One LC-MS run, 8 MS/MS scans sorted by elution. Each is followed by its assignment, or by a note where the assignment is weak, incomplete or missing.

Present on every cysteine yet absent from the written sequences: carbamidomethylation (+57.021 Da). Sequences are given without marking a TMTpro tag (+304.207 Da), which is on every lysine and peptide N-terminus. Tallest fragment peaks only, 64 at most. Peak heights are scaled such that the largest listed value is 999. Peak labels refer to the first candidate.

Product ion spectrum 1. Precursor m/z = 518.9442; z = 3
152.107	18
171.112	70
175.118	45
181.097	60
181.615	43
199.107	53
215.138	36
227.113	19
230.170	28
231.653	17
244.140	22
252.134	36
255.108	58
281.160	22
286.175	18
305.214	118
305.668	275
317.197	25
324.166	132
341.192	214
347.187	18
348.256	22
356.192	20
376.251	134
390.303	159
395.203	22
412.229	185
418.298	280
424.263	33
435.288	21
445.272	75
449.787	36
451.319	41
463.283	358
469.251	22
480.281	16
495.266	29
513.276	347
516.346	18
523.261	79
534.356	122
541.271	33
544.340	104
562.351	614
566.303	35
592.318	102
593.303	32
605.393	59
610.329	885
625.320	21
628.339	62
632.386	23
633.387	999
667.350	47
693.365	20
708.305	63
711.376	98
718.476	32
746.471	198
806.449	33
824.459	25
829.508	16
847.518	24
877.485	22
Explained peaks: y1 +R (175.118) | y6 (708.305) | b1 +A (376.251) | b2 +S (463.283) | b3 +V (562.351) | b4 +A (633.387) | b5 +L (746.471) | b6 +T (847.518) | y2-H3PO4 (244.140) | y3-H3PO4 (341.192) | y4-H3PO4 (412.229) | y6-H3PO4 (610.329) | y6-H3PO4++ (305.668) | y7-H3PO4 (711.376) | y7-H3PO4++ (356.192) | y8-H3PO4 (824.459) | b2-H2O (445.272) | b3-H2O (544.340) | b6-H2O (829.508) | a1 (348.256) | a2 (435.288) | a3 (534.356) | a4 (605.393) | a5 (718.476) | VA internal (171.112) | TP-H2O internal (181.097) | TP internal (199.107) | LT internal (215.138) | ALT internal (286.175) | cleaved tag (305.214)
Rank 1: ASVALTPTAPS(+79.97)R
How sure: 99%

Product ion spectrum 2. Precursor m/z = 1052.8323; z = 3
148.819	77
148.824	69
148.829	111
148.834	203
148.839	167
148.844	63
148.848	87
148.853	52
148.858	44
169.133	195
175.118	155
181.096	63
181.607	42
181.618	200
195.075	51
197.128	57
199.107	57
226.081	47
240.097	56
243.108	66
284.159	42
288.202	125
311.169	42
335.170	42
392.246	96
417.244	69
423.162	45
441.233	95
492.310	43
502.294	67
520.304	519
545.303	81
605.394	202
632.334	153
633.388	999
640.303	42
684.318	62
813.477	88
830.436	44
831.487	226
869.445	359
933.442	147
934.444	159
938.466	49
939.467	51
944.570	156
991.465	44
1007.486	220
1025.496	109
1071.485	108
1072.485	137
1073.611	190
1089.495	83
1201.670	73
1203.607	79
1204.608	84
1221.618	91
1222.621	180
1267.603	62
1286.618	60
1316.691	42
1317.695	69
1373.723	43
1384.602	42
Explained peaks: y1 +R (175.118) | y2 +L (288.202) | y3 +E (417.244) | y4 +Q (545.303) | y5 +S (632.334) | y8 +PGM(+15.99) (933.442) | b1 +S (392.246) | b2 +Q (520.304) | b3 +L (633.388) | b5 +PT (831.487) | b6 +L (944.570) | b7 +E (1073.611) | b8 +Q (1201.670) | b9 +D (1316.691) | b10 +G (1373.723) | y8-CH4SO (869.445) | y10-H3PO4 (1089.495) | b2-H2O (502.294) | b5-H2O (813.477) | a2 (492.310) | a3 (605.394) | PV-CO internal (169.133) | PT-H2O internal (181.096) | PV internal (197.128) | PT internal (199.107) | QN internal (243.108) | PVS internal (284.159) | NPV internal (311.169) | PTLE internal (441.233) | PTLEQD internal (684.318) | y8 iso1 (934.444)
Rank 1: SQLPTLEQDGGTQNPVSS(+79.97)PGM(+15.99)SQELR
How sure: 80%
Lower-ranked matches: SQLPTLEQDGGTQNPVS(+79.97)SPGM(+15.99)SQELR [20%]
The fragments leave the site open.

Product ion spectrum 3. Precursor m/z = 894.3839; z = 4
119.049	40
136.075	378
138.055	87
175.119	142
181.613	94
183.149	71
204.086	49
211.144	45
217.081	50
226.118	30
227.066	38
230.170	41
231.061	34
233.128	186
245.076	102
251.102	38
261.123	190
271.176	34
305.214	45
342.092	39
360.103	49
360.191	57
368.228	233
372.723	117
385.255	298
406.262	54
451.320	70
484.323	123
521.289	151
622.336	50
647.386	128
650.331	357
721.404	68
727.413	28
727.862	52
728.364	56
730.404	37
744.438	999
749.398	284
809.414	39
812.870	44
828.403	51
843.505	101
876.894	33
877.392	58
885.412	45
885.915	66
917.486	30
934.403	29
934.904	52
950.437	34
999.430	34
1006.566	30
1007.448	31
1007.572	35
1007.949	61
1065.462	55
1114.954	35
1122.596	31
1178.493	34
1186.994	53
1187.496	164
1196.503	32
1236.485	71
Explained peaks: y1 +R (175.119) | y3 +PL (385.255) | y4 +V (484.323) | y5 +Y (647.386) | y6 +P (744.438) | y6++ (372.723) | y7 +V (843.505) | y8 +Y (1006.566) | b1 +T (406.262) | b2 +D (521.289) | b3 +E (650.331) | b4 +V (749.398) | b6 +PA (917.486) | y2-NH3 (271.176) | y3-NH3 (368.228) | y6-NH3 (727.413) | b14-H3PO4++ (876.894) | b15-H3PO4++ (934.403) | a3 (622.336) | a4 (721.404) | PL-CO internal (183.149) | PL internal (211.144) | DE-CO internal (217.081) | PAG internal (226.118) | DE-H2O internal (227.066) | DD internal (231.061) | PY-CO internal (233.128) | DE internal (245.076) | PY internal (261.123) | DED-H2O internal (342.092) | DED internal (360.103) | YVP internal (360.191) | immonium Y (136.075) | cleaved tag (305.214) | b14-H3PO4++ iso1 (877.392) | b15-H3PO4++ iso1 (934.904) | y8 iso1 (1007.572)
Rank 1: TDEVPAGGS(+79.97)RS(+79.97)EAEDEDDEDYVPYVPLR
How sure: 99%

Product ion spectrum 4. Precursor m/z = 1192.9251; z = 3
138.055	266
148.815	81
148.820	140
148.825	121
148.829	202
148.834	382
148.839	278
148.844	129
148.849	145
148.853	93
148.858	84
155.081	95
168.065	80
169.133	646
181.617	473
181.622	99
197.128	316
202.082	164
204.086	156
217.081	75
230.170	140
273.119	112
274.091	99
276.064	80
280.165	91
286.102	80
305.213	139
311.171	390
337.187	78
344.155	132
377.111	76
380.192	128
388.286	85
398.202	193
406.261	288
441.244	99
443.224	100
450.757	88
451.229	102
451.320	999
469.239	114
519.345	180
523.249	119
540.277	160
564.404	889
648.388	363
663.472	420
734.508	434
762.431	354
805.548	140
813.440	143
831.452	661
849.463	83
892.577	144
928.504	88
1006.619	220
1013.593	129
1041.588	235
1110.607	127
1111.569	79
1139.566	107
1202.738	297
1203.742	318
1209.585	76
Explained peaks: y1 +K (451.320) | y2 +L (564.404) | y3 +V (663.472) | y4 +A (734.508) | y5 +A (805.548) | y6 +S (892.577) | y7 +N (1006.619) | y9 +PV (1202.738) | b1 +T (406.261) | b2 +L (519.345) | b3 +E (648.388) | b4 +N (762.431) | b7 +S(+79.97)PI (1139.566) | b5-H3PO4 (831.452) | b6-H3PO4 (928.504) | b7-H3PO4 (1041.588) | a7 (1111.569) | GP internal (155.081) | PV-CO internal (169.133) | PV internal (197.128) | NS internal (202.082) | DT internal (217.081) | NSA internal (273.119) | CD internal (276.064) | PVN internal (311.171) | NSAA internal (344.155) | CDT internal (377.111) | PVNS internal (398.202) | PVNSA internal (469.239) | PVNSAA internal (540.277) | cleaved tag (305.213) | y9 iso1 (1203.742)
Rank 1: TLENS(+79.97)PISSCDTSDTEGPVPVNSAAVLK
How sure: 95%

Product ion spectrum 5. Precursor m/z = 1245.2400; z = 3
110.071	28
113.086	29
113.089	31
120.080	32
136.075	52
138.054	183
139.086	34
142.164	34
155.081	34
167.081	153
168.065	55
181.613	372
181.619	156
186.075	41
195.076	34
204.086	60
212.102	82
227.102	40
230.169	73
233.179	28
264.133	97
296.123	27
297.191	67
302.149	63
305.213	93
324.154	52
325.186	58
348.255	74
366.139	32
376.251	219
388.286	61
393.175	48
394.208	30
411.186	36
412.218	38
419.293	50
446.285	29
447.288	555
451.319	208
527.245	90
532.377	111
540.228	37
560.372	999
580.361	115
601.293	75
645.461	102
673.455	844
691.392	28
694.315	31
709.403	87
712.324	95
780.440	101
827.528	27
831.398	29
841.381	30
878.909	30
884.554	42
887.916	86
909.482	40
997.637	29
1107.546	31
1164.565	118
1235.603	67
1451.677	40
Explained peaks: y1 +K (451.319) | y2 +E (580.361) | y3 +E (709.403) | y4 +A (780.440) | y5 +E (909.482) | b1 +A (376.251) | b2 +A (447.288) | b3 +L (560.372) | b4 +I (673.455) | b6 +PG (827.528) | b7 +G (884.554) | b8 +L (997.637) | y3-H2O (691.392) | y7-H3PO4 (1107.546) | y8-H3PO4 (1164.565) | y9-H3PO4 (1235.603) | y11-H3PO4 (1451.677) | y14-H3PO4++ (887.916) | a1 (348.255) | a2 (419.293) | a3 (532.377) | a4 (645.461) | PG internal (155.081) | PGG internal (212.102) | PE internal (227.102) | PPE internal (324.154) | IPGG internal (325.186) | PPES internal (411.186) | PGGLS internal (412.218) | PGGLSD internal (527.245) | PPESE internal (540.228) | immonium F (120.080) | immonium Y (136.075) | cleaved tag (305.213)
Rank 1: AALIPGGLSDGQFYS(+79.97)PPESEAGS(+79.97)EEAEEK
How sure: 55%
Lower-ranked matches: AALIPGGLS(+79.97)DGQFYSPPESEAGS(+79.97)EEAEEK [40%]
The fragments leave the site open.

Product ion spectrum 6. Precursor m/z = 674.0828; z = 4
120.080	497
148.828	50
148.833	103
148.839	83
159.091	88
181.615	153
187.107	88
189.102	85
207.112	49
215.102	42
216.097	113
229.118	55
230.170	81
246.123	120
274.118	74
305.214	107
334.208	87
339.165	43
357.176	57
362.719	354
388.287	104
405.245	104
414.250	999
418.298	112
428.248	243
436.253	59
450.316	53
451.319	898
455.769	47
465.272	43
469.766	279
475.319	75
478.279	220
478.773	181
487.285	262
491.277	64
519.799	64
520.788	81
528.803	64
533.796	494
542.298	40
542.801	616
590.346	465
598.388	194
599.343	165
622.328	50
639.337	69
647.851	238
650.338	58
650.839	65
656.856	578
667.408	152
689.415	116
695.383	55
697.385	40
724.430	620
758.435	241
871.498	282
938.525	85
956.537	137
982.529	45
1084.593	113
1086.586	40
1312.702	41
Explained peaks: y1 +K (451.319) | y2 +F (598.388) | b1 +L (418.298) | b2 +G (475.319) | b3 +D (590.346) | b4 +V (689.415) | y3-H3PO4 (667.408) | y3-H3PO4++ (334.208) | y4-H3PO4 (724.430) | y4-H3PO4++ (362.719) | y5-H3PO4 (871.498) | y5-H3PO4++ (436.253) | y7-H3PO4 (1086.586) | y9-H3PO4++ (650.839) | b5-H3PO4 (758.435) | b7-H3PO4 (956.537) | b8-H3PO4 (1084.593) | b10-H3PO4 (1312.702) | VS internal (187.107) | DV internal (215.102) | SQ internal (216.097) | ID internal (229.118) | QID internal (357.176) | immonium F (120.080) | cleaved tag (305.214)
Rank 1: LGDVS(+79.97)PTQIDVSQFGS(+79.97)FK
How sure: 99%

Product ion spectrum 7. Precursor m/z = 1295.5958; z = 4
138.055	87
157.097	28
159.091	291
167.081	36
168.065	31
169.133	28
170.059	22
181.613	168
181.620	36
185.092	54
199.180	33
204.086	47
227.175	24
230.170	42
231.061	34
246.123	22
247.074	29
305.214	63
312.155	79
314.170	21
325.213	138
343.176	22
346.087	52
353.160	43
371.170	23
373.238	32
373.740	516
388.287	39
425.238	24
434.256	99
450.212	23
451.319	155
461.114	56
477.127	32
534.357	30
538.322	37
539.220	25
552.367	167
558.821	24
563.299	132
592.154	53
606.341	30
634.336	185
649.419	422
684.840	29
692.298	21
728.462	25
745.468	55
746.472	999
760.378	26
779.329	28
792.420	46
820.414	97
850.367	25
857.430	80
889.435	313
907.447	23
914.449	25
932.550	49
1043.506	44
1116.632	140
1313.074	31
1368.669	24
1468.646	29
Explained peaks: y1 +K (451.319) | y2 +T (552.367) | y3 +P (649.419) | y3++ (325.213) | y4 +P (746.472) | y4++ (373.740) | y5 +W (932.550) | y7 +PS (1116.632) | y7++ (558.821) | b1 +E (434.256) | b2 +E (563.299) | b3 +A (634.336) | b4 +W (820.414) | y2-H2O (534.357) | y4-H2O (728.462) | b5-H3PO4 (889.435) | b7-H3PO4 (1043.506) | b10-H3PO4 (1368.669) | b21-H3PO4++ (1313.074) | b24-H3PO4++ (1468.646) | a3 (606.341) | a4 (792.420) | PS-CO internal (157.097) | PS-H2O internal (167.081) | PS internal (185.092) | IL-CO internal (199.180) | IL internal (227.175) | DD internal (231.061) | MD internal (247.074) | PVD internal (312.155) | DDD internal (346.087) | PSW-H2O internal (353.160) | PSW internal (371.170) | PVDI internal (425.238) | DDDD internal (461.114) | MDDD internal (477.127) | PVDIL internal (538.322) | immonium W (159.091) | cleaved tag (305.214)
Rank 1: EEAWS(+79.97)PGPLDSEDQQMASHENPVDILIMDDDDVPSWPPTK
How sure: 85%

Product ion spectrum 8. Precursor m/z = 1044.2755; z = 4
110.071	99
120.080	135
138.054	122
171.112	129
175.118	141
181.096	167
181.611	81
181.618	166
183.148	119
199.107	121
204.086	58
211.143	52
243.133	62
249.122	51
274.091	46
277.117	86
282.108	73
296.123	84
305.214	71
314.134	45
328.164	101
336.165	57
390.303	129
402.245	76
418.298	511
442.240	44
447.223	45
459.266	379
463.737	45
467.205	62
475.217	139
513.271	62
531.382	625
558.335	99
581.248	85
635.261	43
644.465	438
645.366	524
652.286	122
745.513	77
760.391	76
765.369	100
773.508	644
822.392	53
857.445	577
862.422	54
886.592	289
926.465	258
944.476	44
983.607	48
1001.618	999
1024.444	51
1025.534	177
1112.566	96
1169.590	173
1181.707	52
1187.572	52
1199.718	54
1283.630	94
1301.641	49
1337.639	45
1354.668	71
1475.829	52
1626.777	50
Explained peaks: y1 +R (175.118) | y4 +GGL (402.245) | y5 +G (459.266) | y6 +V (558.335) | y7 +S (645.366) | y8 +D (760.391) | y9 +P (857.445) | y10 +S(+79.97) (1024.444) | b1 +L (418.298) | b2 +I (531.382) | b3 +L (644.465) | b4 +E (773.508) | b5 +L (886.592) | b6 +D (1001.618) | b8 +PT (1199.718) | b10 +FE (1475.829) | y5-NH3 (442.240) | y10-H3PO4 (926.465) | y10-H3PO4++ (463.737) | y11-H3PO4 (1025.534) | y11-H3PO4++ (513.271) | y12-H3PO4 (1112.566) | y13-H3PO4 (1169.590) | y14-H3PO4 (1283.630) | y15-H3PO4 (1354.668) | y18-H3PO4 (1626.777) | b6-H2O (983.607) | b8-H2O (1181.707) | a1 (390.303) | a4 (745.513) | LG internal (171.112) | PT-H2O internal (181.096) | PI-CO internal (183.148) | PT internal (199.107) | PI internal (211.143) | LE internal (243.133) | TF internal (249.122) | FE internal (277.117) | DPT-H2O internal (296.123) | DPT internal (314.134) | PTH internal (336.165) | PTHM internal (467.205) | PTFE internal (475.217) | PTHMN internal (581.248) | PTHMNA internal (652.286) | immonium H (110.071) | immonium F (120.080) | cleaved tag (305.214)
Rank 1: LILELDPTFEPIPTHMNALGSQANGSVS(+79.97)PDSVGGGLR
How sure: 99%

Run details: Species of origin: Homo sapiens. The sample: strain: RPE1; material: cells; tmt mix: wild type and Cdh1 mutant, barasertib and untreated. Proteins were cut into peptides with trypsin. The measurements used Orbitrap Eclipse as the mass spectrometer and HCD for fragmentation.